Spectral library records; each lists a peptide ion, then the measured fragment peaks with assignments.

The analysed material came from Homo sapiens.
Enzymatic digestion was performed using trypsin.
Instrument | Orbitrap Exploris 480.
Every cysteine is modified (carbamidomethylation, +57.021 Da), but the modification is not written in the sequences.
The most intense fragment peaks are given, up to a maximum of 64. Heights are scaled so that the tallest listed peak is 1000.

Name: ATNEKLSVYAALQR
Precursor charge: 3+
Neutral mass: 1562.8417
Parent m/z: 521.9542
#mz	int	annotation
120.080	79
120.749	75
127.086	104
129.102	276
136.076	796	Imm-Y
145.097	77	a2
173.092	171	b2
175.120	274	y1
187.144	129
207.115	133
226.429	176
226.459	1000
238.384	71
303.178	198	y2
349.690	92
416.263	200	y3
487.297	624	y4
558.337	549	y5
576.826	70
721.401	380	y6
726.395	93
744.394	101	b7
825.446	86	b8-H2O
843.445	178	b8
Match probability: 99%

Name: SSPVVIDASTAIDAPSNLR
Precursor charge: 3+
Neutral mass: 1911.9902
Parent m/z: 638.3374
#mz	int	annotation
129.066	98
129.103	47
143.082	59
147.077	119	a2
147.113	43
152.034	48
157.133	68
169.060	148
169.133	134	internal PV-CO
171.076	196
175.071	136	b2
175.119	76	y1
186.087	204
197.129	161	internal PV
204.135	47
226.441	376
226.475	72
229.118	89	internal ID
254.113	87	b3-H2O
270.144	184
272.122	43	b3
293.670	263	y5²⁺
296.197	136	internal PVV
300.157	76	internal IDA
317.183	361
343.199	49	a4
353.181	59	b4-H2O
371.191	140	b4
374.205	230
383.209	86
418.730	89
452.241	63
470.261	111	b5
489.278	120	y4
524.306	103	internal PVVID
563.782	161
569.305	66	y5-NH3
577.278	43
577.611	313
583.345	68	b6
586.330	968	y5
595.339	63
605.274	56
640.325	68
657.368	603	y6
665.822	103
731.343	213
747.404	69
755.374	46	y7-NH3
765.413	73
772.395	1000	y7
781.382	48
810.378	137
818.448	46
836.449	90
854.457	43
865.908	134
885.478	329	y8
921.464	54
956.516	139	y9
1014.486	46
1126.551	168
1331.656	54
1414.665	77
Match probability: 99%